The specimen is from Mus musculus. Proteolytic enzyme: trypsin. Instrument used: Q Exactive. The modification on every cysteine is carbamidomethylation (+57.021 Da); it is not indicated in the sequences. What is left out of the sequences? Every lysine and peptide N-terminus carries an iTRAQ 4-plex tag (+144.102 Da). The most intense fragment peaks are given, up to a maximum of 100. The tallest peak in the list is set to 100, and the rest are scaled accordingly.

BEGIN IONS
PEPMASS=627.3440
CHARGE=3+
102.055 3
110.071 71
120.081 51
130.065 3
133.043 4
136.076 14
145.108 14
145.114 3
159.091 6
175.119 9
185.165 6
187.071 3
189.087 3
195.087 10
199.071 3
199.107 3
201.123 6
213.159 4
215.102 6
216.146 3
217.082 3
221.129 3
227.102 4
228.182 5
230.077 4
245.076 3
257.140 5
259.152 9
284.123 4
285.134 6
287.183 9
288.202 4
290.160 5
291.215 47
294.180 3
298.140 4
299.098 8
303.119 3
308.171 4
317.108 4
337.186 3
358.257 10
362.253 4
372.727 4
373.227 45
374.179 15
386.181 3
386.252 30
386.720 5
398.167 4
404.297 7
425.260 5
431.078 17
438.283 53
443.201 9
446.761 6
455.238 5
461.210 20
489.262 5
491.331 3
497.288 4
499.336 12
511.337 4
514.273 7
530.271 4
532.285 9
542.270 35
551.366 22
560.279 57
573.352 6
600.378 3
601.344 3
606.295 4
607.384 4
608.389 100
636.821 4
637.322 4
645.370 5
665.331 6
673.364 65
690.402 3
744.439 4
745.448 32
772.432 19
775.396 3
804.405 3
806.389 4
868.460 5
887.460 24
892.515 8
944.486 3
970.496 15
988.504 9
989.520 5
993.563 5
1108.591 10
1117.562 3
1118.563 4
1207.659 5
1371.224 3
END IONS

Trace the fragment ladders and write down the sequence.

Given a precursor m/z of 627.3440 and a charge of 3+, the neutral mass equals 1879.010 Da.

Reading from the C-terminal end, the y series starts at water plus a proton (19.018):
y1 291.215: +272.197 = K(+144.10)
y2 438.283: +147.068 = F
y3 551.366: +113.083 = L/I
y4 608.389: +57.023 = G
y5 745.448: +137.059 = H
y6 892.515: +147.067 = F
y7 993.563: +101.048 = T
y8 1108.591: +115.028 = D
y9 1207.659: +99.068 = V
Remaining mass between the last y ion and MH+: 672.36 = an unread stretch

b ladder from the N-terminus, baseline proton = 1.007:
b1 259.152: +258.145 = N with the terminal +144.10
b2 374.179: +115.027 = D
b3 461.210: +87.031 = S
b4 560.279: +99.069 = V
b5 673.364: +113.085 = L/I
b6 772.432: +99.068 = V
b7 887.460: +115.028 = D
b8 988.504: +101.044 = T

We match the spectrum to NDSVIVDTFHGLFK, calculated mass 1879.008 Da. Caveat: nothing in these steps tells L from I.

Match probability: 0.99
Ion assignments:
- Imm-H, 110.07
- Imm-F, 120.08
- cleaved tag, 145.11
- internal VI-CO, 185.17
- internal DT-CO, 189.09
- internal HG, 195.09
- internal DT-H2O, 199.07
- internal VI, 213.16
- internal VD, 215.10
- internal DT, 217.08
- internal FH-CO, 257.14
- b1+, 259.15
- internal FH, 285.13
- y1+, 291.22
- internal HGL, 308.17
- y5++, 373.23
- b2+, 374.18
- internal TFH, 386.18
- y2+, 438.28
- b3-H2O+, 443.20
- y6++, 446.76
- internal FHGL, 455.24
- b3+, 461.21
- y7++, 497.29
- a4+, 532.29
- b4-H2O+, 542.27
- y3+, 551.37
- b4+, 560.28
- y4+, 608.39
- b10++, 636.82
- b10++ iso1, 637.32
- a5+, 645.37
- b11++, 665.33
- b5+, 673.36
- a6+, 744.44
- y5+, 745.45
- b6+, 772.43
- b7+, 887.46
- y6+, 892.52
- b8-H2O+, 970.50
- b8+, 988.50
- y7+, 993.56
- y8+, 1108.59
- b9-H2O+, 1117.56
- b9-H2O+ iso1, 1118.56
- y9+, 1207.66